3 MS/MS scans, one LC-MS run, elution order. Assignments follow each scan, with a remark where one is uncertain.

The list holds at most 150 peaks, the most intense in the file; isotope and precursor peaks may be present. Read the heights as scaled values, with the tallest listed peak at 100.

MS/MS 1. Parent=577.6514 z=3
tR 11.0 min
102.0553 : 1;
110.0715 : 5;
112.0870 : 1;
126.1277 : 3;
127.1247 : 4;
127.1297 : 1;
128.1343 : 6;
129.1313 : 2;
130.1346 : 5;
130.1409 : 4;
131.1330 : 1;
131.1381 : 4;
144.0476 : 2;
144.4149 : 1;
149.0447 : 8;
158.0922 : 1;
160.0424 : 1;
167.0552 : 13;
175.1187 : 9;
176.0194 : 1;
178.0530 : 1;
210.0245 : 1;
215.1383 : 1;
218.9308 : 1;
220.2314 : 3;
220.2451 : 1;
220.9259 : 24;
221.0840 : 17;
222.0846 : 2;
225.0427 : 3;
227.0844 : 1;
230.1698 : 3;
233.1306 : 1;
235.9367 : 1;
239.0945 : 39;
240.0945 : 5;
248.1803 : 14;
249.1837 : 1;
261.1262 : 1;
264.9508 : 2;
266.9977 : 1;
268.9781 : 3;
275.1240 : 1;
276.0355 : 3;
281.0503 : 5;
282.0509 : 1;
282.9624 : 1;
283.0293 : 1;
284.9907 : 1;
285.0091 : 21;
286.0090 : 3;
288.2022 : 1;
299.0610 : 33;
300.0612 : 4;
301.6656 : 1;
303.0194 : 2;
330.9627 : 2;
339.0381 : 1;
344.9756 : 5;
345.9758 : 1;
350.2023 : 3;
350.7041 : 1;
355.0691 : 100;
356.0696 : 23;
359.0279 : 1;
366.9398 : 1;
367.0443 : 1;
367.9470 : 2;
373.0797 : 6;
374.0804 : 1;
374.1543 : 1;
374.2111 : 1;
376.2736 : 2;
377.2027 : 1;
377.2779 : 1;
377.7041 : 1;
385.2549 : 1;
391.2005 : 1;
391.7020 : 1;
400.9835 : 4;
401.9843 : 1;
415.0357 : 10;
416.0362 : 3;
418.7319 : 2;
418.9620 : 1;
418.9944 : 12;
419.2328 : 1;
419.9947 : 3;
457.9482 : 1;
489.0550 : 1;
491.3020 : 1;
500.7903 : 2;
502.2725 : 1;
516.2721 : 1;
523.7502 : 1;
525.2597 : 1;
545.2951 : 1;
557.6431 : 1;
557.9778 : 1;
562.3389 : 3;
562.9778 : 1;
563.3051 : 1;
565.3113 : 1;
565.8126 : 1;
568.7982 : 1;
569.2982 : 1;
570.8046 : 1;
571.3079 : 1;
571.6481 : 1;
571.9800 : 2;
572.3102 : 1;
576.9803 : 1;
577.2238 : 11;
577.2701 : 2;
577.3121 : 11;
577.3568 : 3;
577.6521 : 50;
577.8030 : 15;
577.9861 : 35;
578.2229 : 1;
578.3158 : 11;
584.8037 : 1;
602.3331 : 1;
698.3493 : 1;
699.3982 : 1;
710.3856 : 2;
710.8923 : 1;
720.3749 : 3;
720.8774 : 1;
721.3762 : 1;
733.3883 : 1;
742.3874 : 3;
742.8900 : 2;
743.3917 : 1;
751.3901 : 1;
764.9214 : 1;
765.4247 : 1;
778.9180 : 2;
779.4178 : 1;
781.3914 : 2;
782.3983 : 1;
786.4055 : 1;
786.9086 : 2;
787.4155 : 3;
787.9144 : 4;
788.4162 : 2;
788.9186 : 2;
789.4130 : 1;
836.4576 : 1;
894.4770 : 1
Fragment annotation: imm. H at 110.0715 | tag reporter at 126.1277 | tag reporter at 127.1247 | tag reporter at 127.1297 | tag reporter at 128.1343 | tag reporter at 129.1313 | tag reporter at 130.1346 | tag reporter at 130.1409 | tag reporter at 131.1330 | tag reporter at 131.1381 | cleaved tag at 230.1698 | y4 2+ at 350.2023 | y4 2+ iso1 at 350.7041 | y1 at 376.2736 | y1 iso1 at 377.2779 | b4 2+ at 391.2005 | b4 2+ iso1 at 391.7020 | y5 2+ at 418.7319 | y5 2+ iso1 at 419.2328 | y2 at 491.3020 | b6 2+ at 516.2721 | y3 at 562.3389 | p-H2O 3+ at 571.3079 | p 3+ at 577.3121 | p 3+ iso1 at 577.6521 | p 3+ iso2 at 577.9861 | p 3+ iso3 at 578.3158 | b7 2+ at 584.8037 | y4 at 699.3982 | b4 at 781.3914 | b4 iso1 at 782.3983 | y5 at 836.4576 | b5 at 894.4770
Call: [TMT6plex]-NNWHIHHADK[TMT6plex] as its M+1 isotope (0.70)

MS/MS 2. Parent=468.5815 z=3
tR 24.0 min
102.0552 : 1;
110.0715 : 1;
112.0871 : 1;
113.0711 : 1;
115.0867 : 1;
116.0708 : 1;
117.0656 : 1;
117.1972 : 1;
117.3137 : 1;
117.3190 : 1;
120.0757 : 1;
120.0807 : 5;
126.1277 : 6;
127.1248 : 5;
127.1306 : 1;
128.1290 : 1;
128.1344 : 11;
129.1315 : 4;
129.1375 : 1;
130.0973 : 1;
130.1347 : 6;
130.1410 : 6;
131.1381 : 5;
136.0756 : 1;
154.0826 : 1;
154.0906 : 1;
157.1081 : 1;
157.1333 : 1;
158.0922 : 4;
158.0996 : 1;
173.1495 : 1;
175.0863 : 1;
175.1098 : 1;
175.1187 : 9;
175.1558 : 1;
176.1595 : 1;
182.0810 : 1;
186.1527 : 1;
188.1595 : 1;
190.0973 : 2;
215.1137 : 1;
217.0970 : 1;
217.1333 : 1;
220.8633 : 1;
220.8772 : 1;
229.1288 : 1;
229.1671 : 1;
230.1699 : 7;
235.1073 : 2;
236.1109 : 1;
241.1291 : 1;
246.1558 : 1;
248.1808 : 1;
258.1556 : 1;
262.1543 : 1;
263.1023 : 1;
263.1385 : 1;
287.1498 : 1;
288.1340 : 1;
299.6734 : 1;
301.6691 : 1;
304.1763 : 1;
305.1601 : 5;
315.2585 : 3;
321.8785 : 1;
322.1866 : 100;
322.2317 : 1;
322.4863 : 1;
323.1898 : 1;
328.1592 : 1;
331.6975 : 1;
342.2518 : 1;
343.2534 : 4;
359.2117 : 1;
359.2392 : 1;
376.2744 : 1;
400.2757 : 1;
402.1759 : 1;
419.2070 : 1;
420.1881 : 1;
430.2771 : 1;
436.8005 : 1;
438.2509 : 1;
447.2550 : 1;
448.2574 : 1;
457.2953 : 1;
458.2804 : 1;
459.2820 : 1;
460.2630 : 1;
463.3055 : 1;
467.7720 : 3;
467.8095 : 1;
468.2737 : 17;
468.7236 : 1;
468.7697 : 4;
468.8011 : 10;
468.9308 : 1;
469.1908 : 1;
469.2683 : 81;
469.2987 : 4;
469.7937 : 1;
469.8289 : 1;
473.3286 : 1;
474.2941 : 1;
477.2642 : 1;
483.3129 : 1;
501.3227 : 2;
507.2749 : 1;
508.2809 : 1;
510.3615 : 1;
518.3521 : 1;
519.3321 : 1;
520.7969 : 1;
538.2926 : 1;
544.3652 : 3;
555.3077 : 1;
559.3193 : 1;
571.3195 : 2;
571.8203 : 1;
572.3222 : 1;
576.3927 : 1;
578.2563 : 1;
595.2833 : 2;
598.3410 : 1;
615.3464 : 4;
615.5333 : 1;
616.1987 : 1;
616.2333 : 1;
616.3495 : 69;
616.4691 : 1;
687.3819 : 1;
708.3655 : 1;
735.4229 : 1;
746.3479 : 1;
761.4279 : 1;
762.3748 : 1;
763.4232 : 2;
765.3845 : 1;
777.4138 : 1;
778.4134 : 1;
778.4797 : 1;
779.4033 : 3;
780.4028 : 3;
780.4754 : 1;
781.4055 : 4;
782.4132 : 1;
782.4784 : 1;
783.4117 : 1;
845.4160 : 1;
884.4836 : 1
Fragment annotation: imm. E at 102.0552 | imm. R-NH3 at 112.0871 | imm. F at 120.0807 | tag reporter at 126.1277 | tag reporter at 127.1248 | tag reporter at 127.1306 | tag reporter at 128.1290 | tag reporter at 128.1344 | tag reporter at 129.1315 | tag reporter at 129.1375 | tag reporter at 130.1347 | tag reporter at 130.1410 | tag reporter at 131.1381 | y1-H2O at 157.1081 | y1-NH3 at 158.0922 | y1 at 175.1187 | y2-NH3 at 229.1288 | a2 at 235.1073 | a2 iso1 at 236.1109 | y2 at 246.1558 | b2 at 263.1023 | y3 at 359.2392 | y4 at 430.2771 | y9 2+ at 520.7969 | y5 at 559.3193 | y10 2+ at 571.3195 | y10 2+ iso1 at 571.8203 | b6 at 746.3479 | b7 at 845.4160 | y8 at 884.4836
Call: DFTRPEVEAIAR (0.60)

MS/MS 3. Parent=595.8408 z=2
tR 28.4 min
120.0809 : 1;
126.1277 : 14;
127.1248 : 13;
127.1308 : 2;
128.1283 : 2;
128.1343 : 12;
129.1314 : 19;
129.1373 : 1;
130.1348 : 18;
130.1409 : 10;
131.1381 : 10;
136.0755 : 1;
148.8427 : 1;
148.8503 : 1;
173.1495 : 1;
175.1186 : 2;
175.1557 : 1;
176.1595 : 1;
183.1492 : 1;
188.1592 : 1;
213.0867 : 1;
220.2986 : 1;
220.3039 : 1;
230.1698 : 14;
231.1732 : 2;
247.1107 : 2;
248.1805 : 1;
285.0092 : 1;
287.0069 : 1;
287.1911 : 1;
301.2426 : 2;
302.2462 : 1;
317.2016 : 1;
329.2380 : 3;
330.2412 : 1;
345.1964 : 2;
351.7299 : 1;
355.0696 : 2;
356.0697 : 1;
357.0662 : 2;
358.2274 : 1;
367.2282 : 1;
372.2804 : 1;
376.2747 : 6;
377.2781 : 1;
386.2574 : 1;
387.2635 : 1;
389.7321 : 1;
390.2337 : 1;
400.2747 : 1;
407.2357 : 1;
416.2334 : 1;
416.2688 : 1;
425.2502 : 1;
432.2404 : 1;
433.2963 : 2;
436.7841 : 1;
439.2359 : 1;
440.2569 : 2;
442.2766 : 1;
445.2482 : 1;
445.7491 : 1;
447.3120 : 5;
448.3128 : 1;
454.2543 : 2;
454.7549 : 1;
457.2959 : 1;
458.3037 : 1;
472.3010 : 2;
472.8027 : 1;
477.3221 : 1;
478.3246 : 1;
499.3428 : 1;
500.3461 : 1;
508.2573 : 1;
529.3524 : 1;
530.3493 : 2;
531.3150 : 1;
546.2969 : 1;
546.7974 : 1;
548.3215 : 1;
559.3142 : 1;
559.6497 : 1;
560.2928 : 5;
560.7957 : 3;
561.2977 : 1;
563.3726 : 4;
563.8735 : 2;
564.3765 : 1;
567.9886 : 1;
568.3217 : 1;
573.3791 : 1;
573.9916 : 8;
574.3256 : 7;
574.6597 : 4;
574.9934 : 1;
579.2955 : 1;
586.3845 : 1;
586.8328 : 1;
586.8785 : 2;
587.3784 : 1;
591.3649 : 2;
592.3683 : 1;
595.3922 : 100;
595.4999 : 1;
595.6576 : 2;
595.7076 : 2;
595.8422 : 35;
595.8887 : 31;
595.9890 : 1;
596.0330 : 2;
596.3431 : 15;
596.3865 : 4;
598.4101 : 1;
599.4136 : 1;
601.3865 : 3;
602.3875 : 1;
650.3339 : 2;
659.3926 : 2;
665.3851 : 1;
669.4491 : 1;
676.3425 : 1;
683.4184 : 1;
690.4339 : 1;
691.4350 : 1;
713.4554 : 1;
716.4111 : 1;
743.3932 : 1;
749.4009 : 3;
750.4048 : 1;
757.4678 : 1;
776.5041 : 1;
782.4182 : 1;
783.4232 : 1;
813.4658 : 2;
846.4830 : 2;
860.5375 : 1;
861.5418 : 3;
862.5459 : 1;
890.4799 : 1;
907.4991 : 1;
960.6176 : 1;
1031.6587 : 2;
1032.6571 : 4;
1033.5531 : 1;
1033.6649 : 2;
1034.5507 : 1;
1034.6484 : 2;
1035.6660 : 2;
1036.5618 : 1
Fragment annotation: tag reporter at 126.1277 | tag reporter at 127.1248 | tag reporter at 127.1308 | tag reporter at 128.1283 | tag reporter at 128.1343 | tag reporter at 129.1314 | tag reporter at 129.1373 | tag reporter at 130.1348 | tag reporter at 130.1409 | tag reporter at 131.1381 | imm. Y at 136.0755 | y1 at 175.1186 | cleaved tag at 230.1698 | cleaved tag iso1 at 231.1732 | a1 at 317.2016 | b1 at 345.1964 | y4-NH3 at 425.2502 | y4 at 442.2766 | b2 at 508.2573 | b3 at 579.2955 | p-H2O 2+ at 586.8328 | p 2+ at 595.8422 | b4 at 650.3339 | y7 at 683.4184 | b5 at 749.4009 | b5 iso1 at 750.4048 | y8 at 846.4830
Call: [TMT6plex]-DYAAVPLGR (0.65)

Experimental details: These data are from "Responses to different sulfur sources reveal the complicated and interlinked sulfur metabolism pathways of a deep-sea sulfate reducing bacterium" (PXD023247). Derived from Oceanidesulfovibrio marinus. Sample conditions: run type: fraction series; strain: CS1; material: cells. Proteolysis: trypsin. Setup: Q Exactive Plus, HCD.